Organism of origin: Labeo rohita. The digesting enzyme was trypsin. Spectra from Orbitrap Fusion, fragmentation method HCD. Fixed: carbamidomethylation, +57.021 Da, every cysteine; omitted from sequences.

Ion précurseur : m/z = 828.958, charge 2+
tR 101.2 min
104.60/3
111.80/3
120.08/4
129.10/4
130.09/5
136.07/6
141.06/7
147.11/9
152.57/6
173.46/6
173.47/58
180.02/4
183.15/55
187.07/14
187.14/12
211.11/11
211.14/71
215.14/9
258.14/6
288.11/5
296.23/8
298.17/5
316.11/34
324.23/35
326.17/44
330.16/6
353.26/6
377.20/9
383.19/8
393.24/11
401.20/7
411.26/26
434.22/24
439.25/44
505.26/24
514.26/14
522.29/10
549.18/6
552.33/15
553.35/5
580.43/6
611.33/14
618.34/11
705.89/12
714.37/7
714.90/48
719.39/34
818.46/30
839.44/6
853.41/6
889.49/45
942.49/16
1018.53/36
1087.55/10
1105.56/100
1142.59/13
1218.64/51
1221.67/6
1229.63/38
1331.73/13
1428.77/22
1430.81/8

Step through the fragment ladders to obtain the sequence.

At charge 2+, a precursor m/z of 828.958 gives a neutral mass of 1655.901 Da.

y ladder from the C-terminus, baseline water + proton = 19.018:
y1 147.11: +128.09 = K
y3 377.20: +230.09 = maybe E + T, or M + V; order not shown
y4 434.22: +57.02 = G
y5 505.26: +71.04 = A
y6 618.34: +113.08 = L/I
y7 719.39: +101.05 = T
y8 818.46: +99.07 = V
y9 889.49: +71.03 = A
y10 1018.53: +129.04 = E
y11 1105.56: +87.03 = S
y12 1218.64: +113.08 = L/I
y13 1331.73: +113.09 = L/I
y14 1428.77: +97.04 = P
Last y ion to MH+: 228.14 = a gap, not read here

b series read N-terminus first; origin at a proton (1.007):
b ion 326.17: +325.16 = a gap, not read here
b ion 439.25: +113.08 = L/I
b ion 552.33: +113.08 = L/I
b ion 839.44: +287.11 = maybe T + W; order not shown

The steps fix <228.14>PLLSEAVTLAG<230.09>K, where a mass stands for residues that they leave open. I and L are not distinguished.

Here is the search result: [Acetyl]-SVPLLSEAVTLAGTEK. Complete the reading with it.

- [Acetyl]-SV: calculated 228.111, observed 228.14
- TE: calculated 230.090, observed 230.09
Calculated mass 1655.898 Da; observed 1655.901 Da.

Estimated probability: 99%
Annotated peaks: 129.10 [y1-H2O], 130.09 [y1-NH3], 147.11 [y1], 183.15 [int. PL-CO], 187.14 [int. TL-CO], 211.11 [b2-H2O], 211.14 [int. PL], 215.14 [int. TL], 258.14 [y2-H2O], 288.11 [int. SEA], 298.17 [a3], 324.23 [int. PLL], 326.17 [b3], 330.16 [int. LSE], 377.20 [y3], 401.20 [int. LSEA], 411.26 [a4], 434.22 [y4], 439.25 [b4], 505.26 [y5], 552.33 [b5], 611.33 [int. PLLSEA], 618.34 [y6], 705.89 [y14-H2O^2], 714.90 [y14^2], 719.39 [y7], 818.46 [y8], 839.44 [b8], 889.49 [y9], 1018.53 [y10], 1087.55 [y11-H2O], 1105.56 [y11], 1218.64 [y12], 1331.73 [y13], 1428.77 [y14]